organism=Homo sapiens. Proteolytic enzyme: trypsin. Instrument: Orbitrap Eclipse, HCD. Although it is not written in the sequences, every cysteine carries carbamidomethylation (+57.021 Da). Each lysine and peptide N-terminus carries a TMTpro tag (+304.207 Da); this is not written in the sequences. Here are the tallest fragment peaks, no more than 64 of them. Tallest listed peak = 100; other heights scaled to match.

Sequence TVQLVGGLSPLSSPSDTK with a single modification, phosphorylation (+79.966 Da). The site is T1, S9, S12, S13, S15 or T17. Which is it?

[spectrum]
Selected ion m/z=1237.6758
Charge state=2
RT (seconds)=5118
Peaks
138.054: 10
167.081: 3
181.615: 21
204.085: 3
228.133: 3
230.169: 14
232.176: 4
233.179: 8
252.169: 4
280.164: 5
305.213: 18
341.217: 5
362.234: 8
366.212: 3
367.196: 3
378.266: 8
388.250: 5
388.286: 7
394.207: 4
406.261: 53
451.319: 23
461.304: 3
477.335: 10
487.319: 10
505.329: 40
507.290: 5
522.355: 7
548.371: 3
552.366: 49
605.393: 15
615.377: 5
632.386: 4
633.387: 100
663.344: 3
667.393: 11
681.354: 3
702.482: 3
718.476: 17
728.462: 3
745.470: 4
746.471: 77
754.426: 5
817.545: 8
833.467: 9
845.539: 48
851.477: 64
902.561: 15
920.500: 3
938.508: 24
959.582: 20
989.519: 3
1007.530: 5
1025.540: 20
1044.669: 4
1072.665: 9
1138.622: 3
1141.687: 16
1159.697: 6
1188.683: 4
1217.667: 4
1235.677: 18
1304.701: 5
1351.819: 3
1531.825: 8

Fits S9, not S12: y7 at 1025.540, y8 at 1138.622 and y9 at 1235.677. Take y6 at 938.508, y7 at 1025.540 and y9 at 1235.677: this evidence fits S9 and not S13. y5 at 851.477, y6 at 938.508 and y7 at 1025.540 can be matched with the modification on S9, but not with it on S15. The site is S9, that is, TVQLVGGLS[+79.9663]PLSSPSDTK.

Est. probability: 99%
Fragment annotation:
int. VQ	228.13
tag ion	305.21
int. VQL	341.22
a1	378.27
b1	406.26
y1	451.32
a2	477.34
b2-18	487.32
b2	505.33
y2	552.37
a3	605.39
b3-18	615.38
b3	633.39
y3	667.39
a4	718.48
b4-18	728.46
b4	746.47
y4	754.43
a5	817.55
y5-18	833.47
b5	845.54
y5	851.48
b6	902.56
y6-18	920.50
y6	938.51
b7	959.58
y7-18	1007.53
y7	1025.54
a8	1044.67
b8	1072.67
y8	1138.62
b9-98	1141.69
precursor-98^2	1188.68
y9-18	1217.67
y9	1235.68
y10-98	1304.70
b11-98	1351.82
y13-98	1531.83